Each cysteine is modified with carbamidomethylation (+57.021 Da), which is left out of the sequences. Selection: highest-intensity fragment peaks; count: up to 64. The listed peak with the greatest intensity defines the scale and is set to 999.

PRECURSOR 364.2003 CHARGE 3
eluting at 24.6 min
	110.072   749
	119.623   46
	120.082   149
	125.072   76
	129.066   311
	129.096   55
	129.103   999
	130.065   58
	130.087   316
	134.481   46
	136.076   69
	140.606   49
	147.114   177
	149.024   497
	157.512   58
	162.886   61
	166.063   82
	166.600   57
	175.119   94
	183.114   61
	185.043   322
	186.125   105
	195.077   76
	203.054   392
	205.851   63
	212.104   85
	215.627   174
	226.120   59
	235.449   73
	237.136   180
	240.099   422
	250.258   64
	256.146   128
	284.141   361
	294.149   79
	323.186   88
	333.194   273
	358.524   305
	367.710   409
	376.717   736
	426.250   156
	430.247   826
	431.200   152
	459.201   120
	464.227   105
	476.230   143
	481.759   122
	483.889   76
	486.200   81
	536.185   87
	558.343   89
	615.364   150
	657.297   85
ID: [Gln->pyro-Glu]-QQVHGKPWK - very strong, 99%
Modified residues: cyclisation to pyroglutamate on the N-terminus
Chemical formula: C51H75N15O12
Calculated mass: 1089.5720 Da
Explained intensity: 63%
Cleavages seen: 7 of 8
Source protein: tRNA wybutosine-synthesizing protein 2 homolog (TRMT12, Q53H54)
Protein positions: 408-416
Taxon: Homo sapiens
Precursor neutral mass: 1089.579 Da
Marked peaks:
y1-18	129.103
y3	430.247
imm(H)	110.072
y6^2	376.717
b2	240.099
internal-PW	284.141
y1-17	130.087
p-17^3	358.524
y2	333.194
internal-VH	237.136
y1	147.114
y3^2	215.627
y7^2	426.250
y5	615.364
b4	476.230
internal-PW-28	256.146
b4-17	459.201
b8-17^2	464.227
internal-GK	186.125
y4	558.343
internal-HGK	323.186
a2	212.104

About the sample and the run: Species: Homo sapiens. Fragmentation used: HCD.